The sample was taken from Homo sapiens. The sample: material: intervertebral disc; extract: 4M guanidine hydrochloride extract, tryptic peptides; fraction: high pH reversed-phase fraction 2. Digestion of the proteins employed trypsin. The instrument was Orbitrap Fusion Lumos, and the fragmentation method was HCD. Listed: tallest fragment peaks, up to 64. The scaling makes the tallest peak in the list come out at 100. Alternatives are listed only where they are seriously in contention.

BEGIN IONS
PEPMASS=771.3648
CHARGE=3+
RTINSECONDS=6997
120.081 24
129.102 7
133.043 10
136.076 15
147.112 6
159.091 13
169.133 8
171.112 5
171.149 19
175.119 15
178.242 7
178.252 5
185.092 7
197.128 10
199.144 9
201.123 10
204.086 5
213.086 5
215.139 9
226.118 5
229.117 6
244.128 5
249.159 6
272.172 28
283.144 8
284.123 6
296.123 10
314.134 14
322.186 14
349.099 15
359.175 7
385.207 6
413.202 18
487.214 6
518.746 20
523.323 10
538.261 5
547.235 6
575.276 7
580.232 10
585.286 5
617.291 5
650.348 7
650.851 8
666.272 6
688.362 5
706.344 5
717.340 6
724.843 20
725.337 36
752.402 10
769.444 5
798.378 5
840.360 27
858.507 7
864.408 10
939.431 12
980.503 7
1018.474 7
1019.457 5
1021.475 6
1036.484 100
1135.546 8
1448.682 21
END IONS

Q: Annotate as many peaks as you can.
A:
175.119: y1 +R
725.337: y5
840.360: y6 +D
939.431: y7 +V
1036.484: y8 +P
518.746: y8++
1135.546: y9 +V
1448.682: y12 +PSE
724.843: y12++
798.378: y13++ +F
199.144: b2 +VV
359.175: b3 +C(+57.02)
547.235: b5 +GM
717.340: b7 +LG
864.408: b8 +F
1018.474: y8-H2O
1019.457: y8-NH3
171.149: a2
169.133: int(VP-CO)
171.112: int(LG)
185.092: int(PS)
197.128: int(VP)
201.123: int(EV-CO)
229.117: int(EV)
296.123: int(PSE-H2O)
314.134: int(PSE)
349.099: int(C(+57.02)GM)
413.202: int(PSEV)
120.081: immonium F
133.043: immonium C(cam)
136.076: immonium Y

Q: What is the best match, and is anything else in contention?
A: VVC(+57.02)GMLGFPSEVPVDSHYYR 99%

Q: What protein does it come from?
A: Lysyl oxidase homolog 4 (LOXL4, Q96JB6), residues 202 to 221.

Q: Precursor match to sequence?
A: Referenced to the computed m/z of 771.3661, the error is -1.7 ppm.